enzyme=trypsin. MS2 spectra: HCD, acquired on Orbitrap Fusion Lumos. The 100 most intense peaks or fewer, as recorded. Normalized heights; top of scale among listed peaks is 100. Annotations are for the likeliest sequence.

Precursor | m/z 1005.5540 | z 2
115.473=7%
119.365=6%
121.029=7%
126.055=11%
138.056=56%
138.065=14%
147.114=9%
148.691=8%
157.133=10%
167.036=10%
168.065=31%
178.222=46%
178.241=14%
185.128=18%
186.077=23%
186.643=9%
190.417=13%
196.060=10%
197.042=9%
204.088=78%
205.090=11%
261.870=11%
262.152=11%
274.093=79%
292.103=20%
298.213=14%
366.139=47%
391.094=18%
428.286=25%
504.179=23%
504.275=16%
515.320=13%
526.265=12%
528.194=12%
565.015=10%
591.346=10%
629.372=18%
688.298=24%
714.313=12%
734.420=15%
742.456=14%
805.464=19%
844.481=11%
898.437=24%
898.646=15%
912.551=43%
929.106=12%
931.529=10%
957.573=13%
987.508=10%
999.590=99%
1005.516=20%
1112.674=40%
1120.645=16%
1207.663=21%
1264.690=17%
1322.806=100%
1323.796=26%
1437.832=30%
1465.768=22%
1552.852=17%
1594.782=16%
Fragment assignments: 147.11 y1; 157.13 a2; 185.13 b2; 298.21 b3; 391.09 int C(+57.02)DD; 428.29 y4; 504.18 int LC(+57.02)DD; 515.32 y5; 629.37 y6; 688.30 b6; 742.46 y7; 898.44 b8; 912.55 y9; 999.59 y10; 1112.67 y11; 1322.81 y13; 1437.83 y14; 1552.85 y15
Peptide matches: {"ALLC(+57.02)DDPLLSGLLNSPALK": "99%"}
Theoretical neutral mass: 2009.0867 Da | Neutral mass: 2009.093 Da
Another precursor seems to contribute: VVHAVEVALATFNAESNGSYLQLVEISR [z=3] - 262.15 y2; 504.28 y4; 734.42 b7; 805.46 b8; 957.57 y8; 1120.65 y9; 1207.66 y10; 1264.69 y11; 1465.77 y13